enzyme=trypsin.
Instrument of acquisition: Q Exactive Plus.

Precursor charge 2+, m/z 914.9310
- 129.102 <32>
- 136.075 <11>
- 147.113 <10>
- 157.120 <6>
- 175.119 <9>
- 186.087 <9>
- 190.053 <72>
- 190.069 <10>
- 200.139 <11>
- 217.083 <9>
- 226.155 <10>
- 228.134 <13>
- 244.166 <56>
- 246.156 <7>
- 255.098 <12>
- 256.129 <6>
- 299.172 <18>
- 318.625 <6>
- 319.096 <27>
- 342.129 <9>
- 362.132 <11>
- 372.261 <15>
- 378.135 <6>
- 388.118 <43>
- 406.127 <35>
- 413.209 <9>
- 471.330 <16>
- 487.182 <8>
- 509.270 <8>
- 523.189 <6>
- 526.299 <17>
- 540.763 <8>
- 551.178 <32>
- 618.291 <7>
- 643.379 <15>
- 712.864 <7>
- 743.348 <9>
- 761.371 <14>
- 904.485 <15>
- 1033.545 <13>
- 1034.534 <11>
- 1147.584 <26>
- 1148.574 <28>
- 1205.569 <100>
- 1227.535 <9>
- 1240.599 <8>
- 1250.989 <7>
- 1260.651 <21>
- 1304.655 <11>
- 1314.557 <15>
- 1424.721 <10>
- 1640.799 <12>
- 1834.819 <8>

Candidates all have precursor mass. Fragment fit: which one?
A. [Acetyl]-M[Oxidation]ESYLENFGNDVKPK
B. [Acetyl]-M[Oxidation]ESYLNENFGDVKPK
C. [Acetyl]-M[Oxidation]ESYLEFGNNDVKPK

Option B. Matched ions (b and y): 10 for A, 12 for B and 9 for C.

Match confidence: 0.90
Marked peaks:
y1 147.113
y2 244.166
y3 372.261
y4 471.330
y6 643.379
y8 904.485
y9 1033.545
y10 1147.584
y11 1260.651
b1 190.053
b2 319.096
b3 406.127
y1-H2O 129.102
y2-H2O 226.155
b2-CH4SO 255.098
b3-CH4SO 342.129
b3-H2O 388.118
b4-H2O 551.178
a3 378.135
int(LN-CO) 200.139
int(ES) 217.083
int(LN) 228.134
imm Y 136.075